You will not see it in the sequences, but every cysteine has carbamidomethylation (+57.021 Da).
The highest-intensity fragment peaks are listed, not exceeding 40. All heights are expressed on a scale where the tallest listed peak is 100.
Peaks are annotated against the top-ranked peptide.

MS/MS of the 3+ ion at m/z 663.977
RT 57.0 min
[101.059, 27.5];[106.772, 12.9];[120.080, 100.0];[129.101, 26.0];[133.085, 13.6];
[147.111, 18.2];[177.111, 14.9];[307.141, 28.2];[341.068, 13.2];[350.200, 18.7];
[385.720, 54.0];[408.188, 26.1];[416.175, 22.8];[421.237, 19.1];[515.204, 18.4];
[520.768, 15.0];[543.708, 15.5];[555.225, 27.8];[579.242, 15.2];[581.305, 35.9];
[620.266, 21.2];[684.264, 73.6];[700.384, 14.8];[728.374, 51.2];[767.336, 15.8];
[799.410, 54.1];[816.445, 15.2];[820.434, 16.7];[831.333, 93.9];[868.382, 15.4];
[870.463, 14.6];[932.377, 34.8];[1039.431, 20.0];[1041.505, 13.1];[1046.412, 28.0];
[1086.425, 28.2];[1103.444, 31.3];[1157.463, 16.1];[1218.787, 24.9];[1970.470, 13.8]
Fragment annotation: y1+ at 147.111 | y2+ at 307.141 | y3+ at 408.188 | y4+ at 555.225 | y5+ at 684.264 | y6+ at 831.333 | y6++ at 416.175 | y7+ at 932.377 | y8+ at 1046.412 | y9+ at 1103.444 | b7+ at 816.445 | y1-H2O+ at 129.101 | y5-CH4SO+ at 620.266 | y6-CH4SO+ at 767.336 | y7-CH4SO+ at 868.382 | y8-NH3++ at 515.204 | y9-NH3+ at 1086.425 | y9-NH3++ at 543.708 | y10-NH3+ at 1157.463 | b5-NH3+ at 581.305 | b6-NH3+ at 728.374 | b7-NH3+ at 799.410 | b10-NH3+ at 1041.505 | b10-H2O++ at 520.768 | immonium F at 120.080
ID: QPKPFFAAGNTFEM[Oxidation]TCK (almost certain)
PTMs: oxidation on M14; Calculated mass: 1988.9125 Da; Protein match: Prostaglandin F2 receptor negative regulator (PTGFRN, Q9P2B2); Neutral mass: 1988.909 Da; Stretches of unproven order: Q1-A7

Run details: Biological source: Homo sapiens. Protein digestion was performed with trypsin. MS/MS fragmentation: HCD.